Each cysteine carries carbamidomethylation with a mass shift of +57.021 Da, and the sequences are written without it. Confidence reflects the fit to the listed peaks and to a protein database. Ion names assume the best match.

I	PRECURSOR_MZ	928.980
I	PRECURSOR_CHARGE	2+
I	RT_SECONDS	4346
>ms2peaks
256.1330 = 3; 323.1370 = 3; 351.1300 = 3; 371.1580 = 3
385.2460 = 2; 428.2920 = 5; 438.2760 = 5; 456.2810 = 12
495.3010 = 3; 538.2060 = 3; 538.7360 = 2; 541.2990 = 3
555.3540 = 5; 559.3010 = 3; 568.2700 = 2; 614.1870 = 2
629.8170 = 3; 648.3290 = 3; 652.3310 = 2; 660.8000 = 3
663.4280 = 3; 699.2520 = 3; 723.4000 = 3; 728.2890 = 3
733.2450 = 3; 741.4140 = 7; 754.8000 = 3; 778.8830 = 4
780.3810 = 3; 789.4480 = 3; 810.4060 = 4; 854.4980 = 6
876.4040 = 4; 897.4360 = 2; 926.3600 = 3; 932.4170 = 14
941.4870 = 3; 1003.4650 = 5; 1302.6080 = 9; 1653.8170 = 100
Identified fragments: b4 385.25 | b5-H2O 438.28 | b5 456.28 | b6 555.35 | b8-H2O 723.40 | b8 741.41 | b9 854.50 | y9 932.42 | y10 1003.47 | y13 1302.61
First choice: SILAAVGEIAGGEDWAAAR
Conf.: 90%
Mods: none
Monoisotopic mass: 1855.9428 Da
Cleavages seen: 6 of 18
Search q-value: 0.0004
Protein match: Radial spoke protein 17 (RSP17, Q27YT8)
Position in protein: 699-717
Precursor neutral mass: 1855.945 Da
Residues the ladder does not order: S1-A4, G7-E8, G11-R19

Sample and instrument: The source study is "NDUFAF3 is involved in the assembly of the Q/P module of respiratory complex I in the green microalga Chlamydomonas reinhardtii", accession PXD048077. The sample originates from Chlamydomonas reinhardtii. The sample: material: purified mitochondria; extract: immunoprecipitation eluate. Proteins were proteolysed with trypsin. These spectra were measured on Q Exactive.